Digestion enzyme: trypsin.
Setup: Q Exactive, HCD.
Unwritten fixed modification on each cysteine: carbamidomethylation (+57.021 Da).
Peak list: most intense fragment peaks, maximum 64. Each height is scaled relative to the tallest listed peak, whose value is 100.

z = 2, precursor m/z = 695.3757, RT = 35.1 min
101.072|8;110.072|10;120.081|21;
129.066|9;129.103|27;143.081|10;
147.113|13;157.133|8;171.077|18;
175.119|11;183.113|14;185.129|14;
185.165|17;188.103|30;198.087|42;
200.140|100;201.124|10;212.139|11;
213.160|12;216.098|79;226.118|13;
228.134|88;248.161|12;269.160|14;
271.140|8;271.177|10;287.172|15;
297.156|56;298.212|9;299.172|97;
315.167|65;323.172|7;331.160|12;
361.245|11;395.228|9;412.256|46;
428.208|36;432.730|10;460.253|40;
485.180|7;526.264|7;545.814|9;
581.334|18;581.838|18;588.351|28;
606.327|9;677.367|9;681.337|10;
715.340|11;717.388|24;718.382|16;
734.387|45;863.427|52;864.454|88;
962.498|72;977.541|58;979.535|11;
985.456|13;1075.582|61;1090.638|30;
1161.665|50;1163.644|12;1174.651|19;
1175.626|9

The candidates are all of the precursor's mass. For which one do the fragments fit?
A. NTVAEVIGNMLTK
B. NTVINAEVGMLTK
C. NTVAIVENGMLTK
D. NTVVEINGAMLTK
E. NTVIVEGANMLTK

Choose E, NTVIVEGANMLTK.

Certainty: 0.99
Assigned peaks: y1 = 147.113; y2 = 248.161; y3 = 361.245; y5 = 606.327; y6 = 677.367; y7 = 734.387; y8 = 863.427; y9 = 962.498; y10 = 1075.582; y11 = 1174.651; b2 = 216.098; b3 = 315.167; y1-H2O = 129.103; b2-H2O = 198.087; b3-H2O = 297.156; a2 = 188.103; a3 = 287.172
Probably co-isolated: NIALIFEKPSTR/2 at m/z 694.90, with y1 = 175.119; b2 = 228.134; b3 = 299.172; b4 = 412.256; y4 = 460.253; y5 = 588.351; y6 = 717.388; y7 = 864.454; y8 = 977.541; y10 = 1161.665